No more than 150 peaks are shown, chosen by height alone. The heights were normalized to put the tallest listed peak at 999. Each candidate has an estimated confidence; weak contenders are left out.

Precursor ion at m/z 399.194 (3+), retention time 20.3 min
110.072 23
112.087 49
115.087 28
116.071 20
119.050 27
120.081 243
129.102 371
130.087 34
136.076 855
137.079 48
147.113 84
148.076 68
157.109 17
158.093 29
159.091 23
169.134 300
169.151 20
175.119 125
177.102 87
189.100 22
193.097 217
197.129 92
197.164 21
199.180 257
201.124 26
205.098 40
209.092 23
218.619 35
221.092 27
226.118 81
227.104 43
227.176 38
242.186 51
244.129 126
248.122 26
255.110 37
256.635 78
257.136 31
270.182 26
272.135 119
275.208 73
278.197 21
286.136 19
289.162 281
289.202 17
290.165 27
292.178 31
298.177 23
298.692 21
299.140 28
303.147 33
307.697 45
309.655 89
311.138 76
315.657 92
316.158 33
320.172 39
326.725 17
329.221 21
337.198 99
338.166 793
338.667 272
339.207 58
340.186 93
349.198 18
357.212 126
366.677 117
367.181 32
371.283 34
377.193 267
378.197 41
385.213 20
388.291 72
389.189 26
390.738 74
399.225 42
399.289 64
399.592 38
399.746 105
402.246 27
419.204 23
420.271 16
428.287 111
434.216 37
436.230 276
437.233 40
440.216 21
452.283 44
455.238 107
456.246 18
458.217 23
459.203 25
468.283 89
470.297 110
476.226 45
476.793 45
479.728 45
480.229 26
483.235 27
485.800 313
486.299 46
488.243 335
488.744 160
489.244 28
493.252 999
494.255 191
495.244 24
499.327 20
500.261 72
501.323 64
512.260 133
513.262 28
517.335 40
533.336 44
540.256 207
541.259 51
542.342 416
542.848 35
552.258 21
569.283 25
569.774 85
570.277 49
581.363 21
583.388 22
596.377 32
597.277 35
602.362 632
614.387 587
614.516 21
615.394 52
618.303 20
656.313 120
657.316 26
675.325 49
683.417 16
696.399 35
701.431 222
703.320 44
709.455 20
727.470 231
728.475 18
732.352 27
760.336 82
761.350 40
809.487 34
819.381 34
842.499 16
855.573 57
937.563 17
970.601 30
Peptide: GYRYYGFNR - very strong
Formula: C56H74N16O14
Monoisotopic mass: 1194.5570 Da
Matched intensity: 39%
Bond coverage: 8 of 8
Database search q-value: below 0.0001
Protein: 1,4-alpha-glucan branching enzyme (Amuc_1751, B2UML3)
Measured neutral mass: 1194.560 Da
Peak assignments: 493.25 (y4), 136.08 (Imm-Y), 488.24 (y7++), 289.16 (y2), 436.23 (y3), 377.19 (b3), 120.08 (Imm-F), 193.10 (a2), 540.26 (b4), 494.26 (y4 13C), 488.74 (y7++ 13C), 512.26 (a4), 175.12 (y1), 656.31 (y5), 272.14 (y2-NH3), 569.77 (y8++), 760.34 (b6), 541.26 (b4 13C), 570.28 (y8++ 13C), 112.09 (Imm-R-NH3), 675.33 (a5), 137.08 (Imm-Y 13C), 479.73 (y7-NH3++), 476.23 (y4-NH3), 703.32 (b5), 378.20 (b3 13C), 437.23 (y3 13C), 218.62 (y3++), 819.38 (y6), 158.09 (y1-NH3), 513.26 (a4 13C), 489.24 (y7++ 13C2), 483.24 (YRY internal), 290.17 (y2 13C), 221.09 (b2), 657.32 (y5 13C), 480.23 (y7-NH3++ 13C), 419.20 (y3-NH3), 189.10 (b3++), 349.20 (a3), 157.11 (y1-H2O)
Another precursor seems to contribute: LLDKLPEIKK, charge 3, m/z 399.59; its peaks: 147.11 (y1), 227.18 (b2), 275.21 (y2), 388.29 (y3), 470.30 (b4), 517.34 (y4), 614.39 (y5), 727.47 (y6)

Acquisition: The biological material was derived from Akkermansia muciniphila ATCC BAA-835. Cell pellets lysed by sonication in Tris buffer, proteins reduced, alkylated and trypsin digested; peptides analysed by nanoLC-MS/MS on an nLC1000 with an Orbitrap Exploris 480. Sample conditions: strain: MucT (ATCC BAA-835); material: cells; medium: basal medium; treatment: vehicle control; time: 12 h. Enzyme used for proteolysis: trypsin. The instrument in this experiment was Orbitrap Exploris 480; ions were fragmented by HCD.